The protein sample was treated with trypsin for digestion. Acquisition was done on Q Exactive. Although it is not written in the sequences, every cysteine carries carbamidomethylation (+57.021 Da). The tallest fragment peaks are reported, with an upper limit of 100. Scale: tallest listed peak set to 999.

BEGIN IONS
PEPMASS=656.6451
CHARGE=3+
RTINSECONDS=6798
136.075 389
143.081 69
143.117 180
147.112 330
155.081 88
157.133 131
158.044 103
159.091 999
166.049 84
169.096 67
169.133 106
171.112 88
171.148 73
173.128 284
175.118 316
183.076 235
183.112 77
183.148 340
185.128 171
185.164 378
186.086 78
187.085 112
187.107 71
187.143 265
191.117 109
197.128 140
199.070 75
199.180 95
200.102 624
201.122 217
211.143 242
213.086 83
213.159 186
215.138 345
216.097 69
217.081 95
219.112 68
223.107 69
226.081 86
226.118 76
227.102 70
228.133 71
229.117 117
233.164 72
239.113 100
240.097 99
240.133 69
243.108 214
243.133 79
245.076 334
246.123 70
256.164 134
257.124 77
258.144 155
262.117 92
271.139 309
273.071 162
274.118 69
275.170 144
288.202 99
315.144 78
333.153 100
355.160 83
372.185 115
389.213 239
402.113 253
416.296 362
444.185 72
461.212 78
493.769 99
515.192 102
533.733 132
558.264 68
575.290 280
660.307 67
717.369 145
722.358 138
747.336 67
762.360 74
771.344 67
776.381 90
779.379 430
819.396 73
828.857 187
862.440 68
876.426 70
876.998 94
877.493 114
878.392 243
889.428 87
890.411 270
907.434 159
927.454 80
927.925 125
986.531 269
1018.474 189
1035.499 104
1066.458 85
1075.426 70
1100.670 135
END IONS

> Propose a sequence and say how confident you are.
AQAFNQSWQQGFWNQK, 0.99

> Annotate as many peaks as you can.
m/z 159.091: imm. W
m/z 200.102: b2
m/z 779.379: y6
m/z 147.112: y1
m/z 271.139: b3
m/z 575.290: y4
m/z 890.411: y7-NH3
m/z 389.213: y3
m/z 183.076: b2-NH3
m/z 1018.474: y8-NH3
m/z 907.434: y7
m/z 258.144: y2-NH3
m/z 275.170: y2
m/z 722.358: y5
m/z 372.185: y3-NH3
m/z 1035.499: y8
m/z 333.153: AFN internal
m/z 461.212: QAFN internal
m/z 762.360: y6-NH3
m/z 558.264: y4-NH3
m/z 747.336: b7
m/z 660.307: b6

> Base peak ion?
m/z: 159.091 | Ion: imm. W | Description: the immonium ion of tryptophan